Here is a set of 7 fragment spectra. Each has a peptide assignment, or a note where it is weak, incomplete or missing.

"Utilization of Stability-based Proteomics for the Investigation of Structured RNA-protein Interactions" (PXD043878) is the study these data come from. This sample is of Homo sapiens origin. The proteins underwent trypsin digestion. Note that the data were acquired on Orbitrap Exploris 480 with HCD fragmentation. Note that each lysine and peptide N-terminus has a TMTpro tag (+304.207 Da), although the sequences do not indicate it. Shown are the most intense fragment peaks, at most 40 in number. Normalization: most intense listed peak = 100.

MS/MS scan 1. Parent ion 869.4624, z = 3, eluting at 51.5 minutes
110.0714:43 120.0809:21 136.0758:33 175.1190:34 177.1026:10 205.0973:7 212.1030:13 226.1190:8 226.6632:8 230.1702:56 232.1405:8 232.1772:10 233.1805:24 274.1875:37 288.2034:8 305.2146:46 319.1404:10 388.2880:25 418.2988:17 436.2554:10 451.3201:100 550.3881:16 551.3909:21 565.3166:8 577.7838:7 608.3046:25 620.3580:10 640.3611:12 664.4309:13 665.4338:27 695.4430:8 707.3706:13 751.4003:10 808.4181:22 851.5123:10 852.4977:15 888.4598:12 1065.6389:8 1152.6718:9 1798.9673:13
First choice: MGDVTPEGTYVSPFKDVR
Estimated probability: 90%
Calculated mass: 2605.3707 Da; Precursor error: -2.1 ppm; Measured neutral mass: 2605.365 Da
Annotation: 175.1190 y1, 274.1875 y2, 1065.6389 y6, 1152.6718 y7, 1798.9673 y13, 436.2554 b1, 608.3046 b3, 707.3706 b4, 808.4181 b5, 120.0809 imm(F), 136.0758 imm(Y), 305.2146 whole tag

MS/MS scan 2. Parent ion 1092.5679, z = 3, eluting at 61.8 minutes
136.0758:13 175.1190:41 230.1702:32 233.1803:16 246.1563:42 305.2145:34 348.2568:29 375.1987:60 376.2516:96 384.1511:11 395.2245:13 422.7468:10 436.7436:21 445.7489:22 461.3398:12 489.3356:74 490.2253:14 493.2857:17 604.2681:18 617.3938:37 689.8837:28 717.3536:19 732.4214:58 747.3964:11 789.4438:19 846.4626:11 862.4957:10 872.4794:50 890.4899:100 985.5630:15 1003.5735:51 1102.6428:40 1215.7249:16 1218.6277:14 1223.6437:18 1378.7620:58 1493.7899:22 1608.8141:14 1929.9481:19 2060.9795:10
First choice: AIQDGTIVLMGTYDDGATKLNDEAR
Estimated probability: 99%
Calculated mass: 3274.7001 Da; Precursor error: -5.5 ppm; Measured neutral mass: 3274.682 Da
Annotation: 175.1190 y1, 246.1563 y2, 375.1987 y3, 490.2253 y4, 604.2681 y5, 717.3536 y6, 1378.7620 y10, 689.8837 y10++, 1493.7899 y11, 747.3964 y11++, 1608.8141 y12, 1929.9481 y15, 2060.9795 y16, 376.2516 b1, 489.3356 b2, 617.3938 b3, 732.4214 b4, 789.4438 b5, 890.4899 b6, 1003.5735 b7, 1102.6428 b8, 1215.7249 b9, 872.4794 b6-H2O, 985.5630 b7-H2O, 348.2568 a1, 461.3398 a2, 862.4957 a6, 136.0758 imm(Y), 305.2145 whole tag

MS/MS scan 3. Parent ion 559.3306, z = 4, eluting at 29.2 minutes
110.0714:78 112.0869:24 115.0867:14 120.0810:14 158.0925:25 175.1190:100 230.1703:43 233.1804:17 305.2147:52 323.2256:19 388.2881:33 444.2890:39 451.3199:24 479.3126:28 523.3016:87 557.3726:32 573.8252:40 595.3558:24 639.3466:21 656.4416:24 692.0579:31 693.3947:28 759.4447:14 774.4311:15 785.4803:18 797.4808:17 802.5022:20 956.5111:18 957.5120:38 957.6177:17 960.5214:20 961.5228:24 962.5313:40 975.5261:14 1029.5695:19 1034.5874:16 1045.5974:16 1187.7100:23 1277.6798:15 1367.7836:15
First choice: RIVEQDTMPPKGVR
Estimated probability: 90%
Calculated mass: 2233.2862 Da; Precursor error: +3.2 ppm; Measured neutral mass: 2233.293 Da
Annotation: 175.1190 y1, 957.6177 y6, 479.3126 y6++, 595.3558 y8++, 1045.5974 b6, 523.3016 b6++, 573.8252 b7++, 1277.6798 b8, 639.3466 b8++, 158.0925 y1-NH3, 557.3726 b2-NH3, 656.4416 b3-NH3, 785.4803 b4-NH3, 112.0869 imm(R-NH3), 305.2147 whole tag

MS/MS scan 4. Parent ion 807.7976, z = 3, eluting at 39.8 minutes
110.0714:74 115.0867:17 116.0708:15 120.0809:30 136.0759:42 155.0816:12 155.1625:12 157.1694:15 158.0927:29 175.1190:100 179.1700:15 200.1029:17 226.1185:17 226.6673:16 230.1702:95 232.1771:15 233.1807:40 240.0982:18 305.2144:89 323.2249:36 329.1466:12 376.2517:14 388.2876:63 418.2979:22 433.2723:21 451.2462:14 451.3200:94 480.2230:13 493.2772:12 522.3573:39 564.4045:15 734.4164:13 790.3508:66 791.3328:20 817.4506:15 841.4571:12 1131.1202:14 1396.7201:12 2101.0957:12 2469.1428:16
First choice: GMLQAEKLTSSSEK
Estimated probability: 90%
Calculated mass: 2420.3766 Da; Precursor error: -2.3 ppm; Measured neutral mass: 2420.371 Da
Annotation: 451.3200 y1, 841.4571 y5, 493.2772 b2, 734.4164 b4, 305.2144 whole tag

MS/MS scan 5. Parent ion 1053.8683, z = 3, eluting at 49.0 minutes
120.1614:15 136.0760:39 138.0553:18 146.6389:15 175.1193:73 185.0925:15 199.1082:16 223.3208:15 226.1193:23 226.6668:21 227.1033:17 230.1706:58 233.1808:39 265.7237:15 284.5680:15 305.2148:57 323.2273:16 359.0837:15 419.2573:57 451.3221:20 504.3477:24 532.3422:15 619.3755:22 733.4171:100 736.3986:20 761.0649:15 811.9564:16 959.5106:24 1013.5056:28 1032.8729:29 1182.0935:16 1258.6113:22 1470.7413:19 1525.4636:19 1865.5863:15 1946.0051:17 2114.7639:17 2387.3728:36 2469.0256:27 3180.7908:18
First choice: NLSNPEMTSGSDKINYTYM[+15.9949]LTR
Estimated probability: 80%
Could also be: NLSNPEM[+15.9949]TSGSDKINYTYMLTR - 5%
Measured neutral mass: 3158.583 Da
Annotation (best match): 175.1193 y1, 811.9564 y10++, 419.2573 b1, 532.3422 b2, 619.3755 b3, 733.4171 b4, 959.5106 b6, 736.3986 y6-CH4SO, 1013.5056 y8-CH4SO, 504.3477 a2, 136.0760 imm(Y), 305.2148 whole tag

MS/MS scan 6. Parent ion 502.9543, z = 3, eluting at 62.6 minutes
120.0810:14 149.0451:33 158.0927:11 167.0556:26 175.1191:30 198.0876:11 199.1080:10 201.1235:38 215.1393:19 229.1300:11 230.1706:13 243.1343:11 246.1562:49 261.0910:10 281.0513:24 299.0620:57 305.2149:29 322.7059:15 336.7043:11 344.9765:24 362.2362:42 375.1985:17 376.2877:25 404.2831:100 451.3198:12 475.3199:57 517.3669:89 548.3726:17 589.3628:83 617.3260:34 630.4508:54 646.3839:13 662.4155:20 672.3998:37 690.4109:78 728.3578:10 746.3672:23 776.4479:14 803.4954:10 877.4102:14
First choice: VLLMELEEAR
Estimated probability: 99%
Calculated mass: 1505.8448 Da; Precursor error: -2.5 ppm; Measured neutral mass: 1505.841 Da
Annotation: 175.1191 y1, 246.1562 y2, 375.1985 y3, 617.3260 y5, 746.3672 y6, 877.4102 y7, 404.2831 b1, 517.3669 b2, 630.4508 b3, 158.0927 y1-NH3, 229.1300 y2-NH3, 728.3578 y6-H2O, 376.2877 a1, 305.2149 whole tag

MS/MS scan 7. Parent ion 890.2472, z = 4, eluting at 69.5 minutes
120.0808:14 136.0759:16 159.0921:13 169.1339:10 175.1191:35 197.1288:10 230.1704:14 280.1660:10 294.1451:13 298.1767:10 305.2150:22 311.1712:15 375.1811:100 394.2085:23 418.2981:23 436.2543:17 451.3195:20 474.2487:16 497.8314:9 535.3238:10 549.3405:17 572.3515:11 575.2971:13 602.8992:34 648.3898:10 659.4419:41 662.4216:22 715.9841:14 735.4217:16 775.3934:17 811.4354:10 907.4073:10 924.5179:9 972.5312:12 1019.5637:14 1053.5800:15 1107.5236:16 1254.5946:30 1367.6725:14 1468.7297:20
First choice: KAVSPLLLTTTNSSEGLSMGNYIGLINR
Estimated probability: 90%
Calculated mass: 3556.9784 Da; Precursor error: -5.3 ppm; Measured neutral mass: 3556.960 Da
Annotation: 175.1191 y1, 572.3515 y5, 1019.5637 y9, 497.8314 b4++, 602.8992 b6++, 659.4419 b7++, 715.9841 b8++, 280.1660 SPL-H2O internal, 298.1767 SPL internal, 136.0759 imm(Y), 305.2150 whole tag